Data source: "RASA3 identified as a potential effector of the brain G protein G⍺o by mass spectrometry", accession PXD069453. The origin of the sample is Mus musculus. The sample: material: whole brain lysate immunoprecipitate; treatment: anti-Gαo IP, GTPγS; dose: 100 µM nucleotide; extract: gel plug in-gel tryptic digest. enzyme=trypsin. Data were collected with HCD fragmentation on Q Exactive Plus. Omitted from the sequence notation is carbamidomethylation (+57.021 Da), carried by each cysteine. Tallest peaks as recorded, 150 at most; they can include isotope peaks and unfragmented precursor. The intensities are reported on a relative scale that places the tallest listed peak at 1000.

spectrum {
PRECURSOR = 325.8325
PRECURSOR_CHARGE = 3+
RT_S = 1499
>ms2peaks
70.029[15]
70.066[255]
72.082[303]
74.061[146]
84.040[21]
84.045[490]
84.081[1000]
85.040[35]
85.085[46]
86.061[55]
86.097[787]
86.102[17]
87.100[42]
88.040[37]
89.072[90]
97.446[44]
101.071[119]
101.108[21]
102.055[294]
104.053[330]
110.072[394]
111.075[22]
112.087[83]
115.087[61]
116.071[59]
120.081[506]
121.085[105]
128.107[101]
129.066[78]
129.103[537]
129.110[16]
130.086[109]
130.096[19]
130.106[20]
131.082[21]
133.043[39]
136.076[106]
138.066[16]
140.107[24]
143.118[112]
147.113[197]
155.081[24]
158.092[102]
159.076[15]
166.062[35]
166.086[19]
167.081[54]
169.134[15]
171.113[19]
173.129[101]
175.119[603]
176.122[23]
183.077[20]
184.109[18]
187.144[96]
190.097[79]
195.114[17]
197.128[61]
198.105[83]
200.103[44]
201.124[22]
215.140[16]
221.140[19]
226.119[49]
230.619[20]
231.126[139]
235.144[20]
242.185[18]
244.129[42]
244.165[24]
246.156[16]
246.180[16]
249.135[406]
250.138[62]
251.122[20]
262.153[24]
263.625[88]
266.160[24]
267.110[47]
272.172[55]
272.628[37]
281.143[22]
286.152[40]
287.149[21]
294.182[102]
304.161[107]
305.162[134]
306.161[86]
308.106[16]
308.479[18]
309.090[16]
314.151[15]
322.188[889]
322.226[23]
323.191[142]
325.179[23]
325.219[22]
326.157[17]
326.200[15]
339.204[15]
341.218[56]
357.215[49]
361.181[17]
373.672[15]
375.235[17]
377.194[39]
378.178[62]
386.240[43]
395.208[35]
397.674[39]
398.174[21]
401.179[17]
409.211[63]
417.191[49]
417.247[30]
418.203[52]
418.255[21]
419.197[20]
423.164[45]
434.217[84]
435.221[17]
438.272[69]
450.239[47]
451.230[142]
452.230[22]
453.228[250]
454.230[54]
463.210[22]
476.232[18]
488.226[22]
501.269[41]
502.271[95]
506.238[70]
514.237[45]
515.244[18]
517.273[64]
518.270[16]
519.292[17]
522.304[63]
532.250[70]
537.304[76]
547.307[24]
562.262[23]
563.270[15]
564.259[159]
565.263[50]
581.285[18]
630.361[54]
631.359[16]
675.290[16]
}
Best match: KHEQMFR
Confidence in the match: strong, 95%
Modified residues: none
Monoisotopic mass: 974.4756 Da
Intensity explained: 49%
Cleavages seen: 5 of 6
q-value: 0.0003
Neutral mass: 974.476 Da
Residues whose order the peaks leave open: K1-H2
Interpreted peaks:
ion	m/z
imm. E-18	84.045
imm. K-17	84.081
imm. K-17 13C	85.085
imm. Q	101.071
a1	101.108
imm. E	102.055
imm. M	104.053
imm. H	110.072
imm. H 13C	111.075
imm. R-17	112.087
imm. F	120.081
imm. F 13C	121.085
y1-17	158.092
y1	175.119
y1 13C	176.122
b3^2	198.105
b2-17	249.135
b2-17 13C	250.138
b2	266.160
y2-17	305.162
y2	322.188
y2 13C	323.191
b3-18	377.194
b3-17	378.178
b3	395.208
y3	453.228
y3 13C	454.230
b4-17	506.238
y4-17	564.259
y4-17 13C	565.263
y4	581.285